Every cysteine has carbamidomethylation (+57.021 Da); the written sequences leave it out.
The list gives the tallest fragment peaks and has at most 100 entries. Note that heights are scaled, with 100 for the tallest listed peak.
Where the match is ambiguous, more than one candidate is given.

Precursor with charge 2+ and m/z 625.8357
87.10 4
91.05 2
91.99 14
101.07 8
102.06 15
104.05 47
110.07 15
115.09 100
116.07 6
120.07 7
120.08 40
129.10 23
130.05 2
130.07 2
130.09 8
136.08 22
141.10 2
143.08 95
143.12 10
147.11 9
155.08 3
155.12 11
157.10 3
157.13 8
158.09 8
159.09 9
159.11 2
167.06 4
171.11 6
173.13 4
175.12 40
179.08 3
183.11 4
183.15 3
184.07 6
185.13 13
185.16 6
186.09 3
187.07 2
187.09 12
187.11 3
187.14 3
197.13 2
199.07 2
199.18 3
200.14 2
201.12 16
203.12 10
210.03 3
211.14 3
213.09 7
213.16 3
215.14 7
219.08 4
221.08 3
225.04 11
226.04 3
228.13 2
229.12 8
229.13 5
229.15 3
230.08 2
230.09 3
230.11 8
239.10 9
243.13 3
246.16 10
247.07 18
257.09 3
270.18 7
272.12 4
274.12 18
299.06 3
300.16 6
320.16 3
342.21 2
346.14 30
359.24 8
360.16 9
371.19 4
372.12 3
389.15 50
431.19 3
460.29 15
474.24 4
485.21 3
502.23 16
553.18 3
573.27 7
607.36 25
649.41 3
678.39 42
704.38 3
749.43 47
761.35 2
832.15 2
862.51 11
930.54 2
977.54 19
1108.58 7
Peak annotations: 175.12 (y(1) +R), 246.16 (y(2) +A), 359.24 (y(3) +L), 460.29 (y(4) +T), 607.36 (y(5) +F), 678.39 (y(6) +A), 749.43 (y(7) +A), 862.51 (y(8) +L), 977.54 (y(9) +D), 1108.58 (y(10) +M), 143.08 (b(1) +(+43.01)-V), 274.12 (b(2) +M), 389.15 (b(3) +D), 502.23 (b(4) +L), 573.27 (b(5) +A), 158.09 (y(1)-NH3), 229.13 (y(2)-NH3), 342.21 (y(3)-NH3), 115.09 (a(1)), 474.24 (a(4)), 157.13 (internal-LA-CO), 185.13 (internal-LA), 187.14 (internal-TL-CO), 197.13 (internal-TL-H2O), 201.12 (internal-DL-CO), 215.14 (internal-TL), 219.08 (internal-MD-CO), 229.12 (internal-DL), 247.07 (internal-MD), 300.16 (internal-DLA), 320.16 (internal-AFT), 360.16 (internal-MDL), 371.19 (internal-DLAA), 431.19 (internal-MDLA), 104.05 (imm M), 120.08 (imm F)
Leading candidate: (+43.01)-VMDLAAFTLAR - 0.90
PTMs: carbamylation on the N-terminus; Calculated mass: 1249.6489 Da; Share of listed intensity explained: 65%; Backbone bonds with an ion: 10 of 10; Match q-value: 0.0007; Protein: Uridylate kinase (pyrH, A0A191W5P4); Organism: Vibrio anguillarum; Neutral mass: 1249.657 Da; Order not shown by the fragments: none

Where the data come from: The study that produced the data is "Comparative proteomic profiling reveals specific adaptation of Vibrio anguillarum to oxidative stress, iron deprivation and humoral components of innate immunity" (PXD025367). Sample: Vibrio anguillarum. Digest: trypsin. Mass spectrometer Q Exactive, fragmentation HCD.